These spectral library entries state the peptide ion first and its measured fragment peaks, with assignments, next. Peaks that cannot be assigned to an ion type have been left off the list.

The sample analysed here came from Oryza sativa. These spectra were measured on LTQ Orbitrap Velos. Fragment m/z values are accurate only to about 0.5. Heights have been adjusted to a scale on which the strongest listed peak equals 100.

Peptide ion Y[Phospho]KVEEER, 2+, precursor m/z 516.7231
304.14 ... 19 = y2
331.33 ... 11 = y5^2
372.19 ... 27 = b2
433.25 ... 27 = y3
443.14 ... 20 = a3
453.13 ... 28 = b3-H2O
471.21 ... 100 = b3
472.29 ... 15 = b3 iso1
562.23 ... 88 = y4
563.37 ... 11 = y4 iso1
600.21 ... 18 = b4
601.38 ... 8 = b4 iso1
661.35 ... 63 = y5
Confidence: secure